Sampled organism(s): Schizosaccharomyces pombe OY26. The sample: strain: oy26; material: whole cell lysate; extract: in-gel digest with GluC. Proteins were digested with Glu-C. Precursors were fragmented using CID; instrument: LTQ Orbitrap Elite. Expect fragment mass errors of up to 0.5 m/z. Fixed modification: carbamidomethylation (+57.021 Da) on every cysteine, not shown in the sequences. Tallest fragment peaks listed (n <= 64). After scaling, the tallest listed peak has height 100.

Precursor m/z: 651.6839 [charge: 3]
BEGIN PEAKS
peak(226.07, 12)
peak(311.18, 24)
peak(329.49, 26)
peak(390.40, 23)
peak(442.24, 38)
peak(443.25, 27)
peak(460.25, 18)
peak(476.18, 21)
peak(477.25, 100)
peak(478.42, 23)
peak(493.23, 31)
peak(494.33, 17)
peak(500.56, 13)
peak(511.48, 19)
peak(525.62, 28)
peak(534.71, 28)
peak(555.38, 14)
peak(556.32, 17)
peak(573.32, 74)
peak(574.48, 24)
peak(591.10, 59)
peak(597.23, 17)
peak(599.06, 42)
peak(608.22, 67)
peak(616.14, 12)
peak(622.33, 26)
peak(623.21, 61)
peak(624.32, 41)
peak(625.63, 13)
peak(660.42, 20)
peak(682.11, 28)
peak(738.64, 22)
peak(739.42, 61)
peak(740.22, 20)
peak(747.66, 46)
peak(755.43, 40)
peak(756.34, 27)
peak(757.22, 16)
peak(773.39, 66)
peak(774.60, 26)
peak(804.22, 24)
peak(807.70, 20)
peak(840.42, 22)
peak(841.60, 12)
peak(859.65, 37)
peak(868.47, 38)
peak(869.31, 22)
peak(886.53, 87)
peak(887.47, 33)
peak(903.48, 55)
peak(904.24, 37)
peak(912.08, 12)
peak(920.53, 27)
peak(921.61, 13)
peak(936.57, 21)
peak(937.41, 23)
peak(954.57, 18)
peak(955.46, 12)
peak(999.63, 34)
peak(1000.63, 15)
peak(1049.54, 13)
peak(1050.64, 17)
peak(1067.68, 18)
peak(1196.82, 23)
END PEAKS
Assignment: ISQLMSLIINTVYSNKE, 99%
PTMs: none | Molecular formula: C86H145N21O28S | Error: +0.5 ppm | Explained intensity: 57% | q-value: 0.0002 | Taxon: Schizosaccharomyces pombe | Residues whose order the peaks leave open: S2-L4, V12-Y13, S14-K16
Peaks accounted for: b3-H2O = 311.18; b4 = 442.24; y4-NH3 = 460.25; y4 = 477.25; y4 M+1 = 478.42; b9 2+ = 500.56; b5-H2O = 555.38; b5-NH3 = 556.32; b5 = 573.32; b5 M+1 = 574.48; y10 2+ = 591.10; b11-H2O 2+ = 599.06; b11 2+ = 608.22; y5-H2O = 622.33; b6 = 660.42; y6 = 739.42; b7-H2O = 755.43; b7 = 773.39; y7 = 840.42; y7 M+1 = 841.60; b8 = 886.53; b8 M+1 = 887.47; b16 2+ = 903.48; y16 2+ = 920.53; y8-NH3 = 937.41; y8 = 954.57; y8 M+1 = 955.46; b9 = 999.63; b9 M+1 = 1000.63; y9-H2O = 1049.54; y9 = 1067.68